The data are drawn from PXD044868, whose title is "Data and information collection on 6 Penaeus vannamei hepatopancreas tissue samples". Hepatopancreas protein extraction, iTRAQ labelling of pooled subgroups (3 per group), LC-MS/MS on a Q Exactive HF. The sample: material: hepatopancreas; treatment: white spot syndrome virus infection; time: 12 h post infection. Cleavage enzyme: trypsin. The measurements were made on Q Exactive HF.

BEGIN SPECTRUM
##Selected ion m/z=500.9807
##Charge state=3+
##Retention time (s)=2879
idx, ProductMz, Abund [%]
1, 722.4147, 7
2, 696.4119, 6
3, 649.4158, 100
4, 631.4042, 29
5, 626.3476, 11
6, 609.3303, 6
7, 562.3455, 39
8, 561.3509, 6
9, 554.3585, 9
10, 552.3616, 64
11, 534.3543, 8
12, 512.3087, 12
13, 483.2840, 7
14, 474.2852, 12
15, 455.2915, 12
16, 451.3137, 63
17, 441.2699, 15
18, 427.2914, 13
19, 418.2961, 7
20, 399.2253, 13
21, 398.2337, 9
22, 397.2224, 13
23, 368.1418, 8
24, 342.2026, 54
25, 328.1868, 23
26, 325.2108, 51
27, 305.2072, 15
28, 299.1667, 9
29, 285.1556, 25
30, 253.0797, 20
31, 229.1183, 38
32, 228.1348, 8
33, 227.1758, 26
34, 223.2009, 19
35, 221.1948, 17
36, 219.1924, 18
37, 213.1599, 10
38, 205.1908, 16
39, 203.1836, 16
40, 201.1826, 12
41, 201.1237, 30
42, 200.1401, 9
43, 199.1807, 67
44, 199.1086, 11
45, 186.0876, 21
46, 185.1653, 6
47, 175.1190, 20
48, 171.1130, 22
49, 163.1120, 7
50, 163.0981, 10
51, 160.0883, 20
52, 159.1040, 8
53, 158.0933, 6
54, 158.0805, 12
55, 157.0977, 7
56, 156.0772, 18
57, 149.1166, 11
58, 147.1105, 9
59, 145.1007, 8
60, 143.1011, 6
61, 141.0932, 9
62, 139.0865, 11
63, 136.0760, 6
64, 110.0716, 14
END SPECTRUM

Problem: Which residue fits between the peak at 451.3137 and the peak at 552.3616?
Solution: gap=101.0479; residue=threonine (T); residue mass=101.0477

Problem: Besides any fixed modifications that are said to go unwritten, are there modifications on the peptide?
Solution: Yes, this peptide carries an iTRAQ 8-plex tag on K11.

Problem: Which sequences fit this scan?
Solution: LLDIVANLPTK(itraq8)
P(correct): 0.99

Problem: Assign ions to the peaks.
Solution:
158.0933 → internal AN-28
171.1130 → internal VA
185.1653 → internal IV-28
186.0876 → internal AN
199.1086 → internal PT
199.1807 → a2
200.1401 → internal NL-28
201.1237 → internal LD-28
213.1599 → internal IV
227.1758 → b2
228.1348 → internal NL
229.1183 → internal LD
285.1556 → internal VAN
325.2108 → y3^2
328.1868 → internal DIV
342.2026 → b3
399.2253 → internal DIVA
427.2914 → a4
441.2699 → internal LDIV
451.3137 → y1
455.2915 → b4
534.3543 → y2-18
552.3616 → y2
554.3585 → b5
631.4042 → y3-18
649.4158 → y3
722.4147 → b7-17

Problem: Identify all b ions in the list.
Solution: b2, b3, b4 and b5.

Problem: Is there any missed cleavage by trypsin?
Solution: None.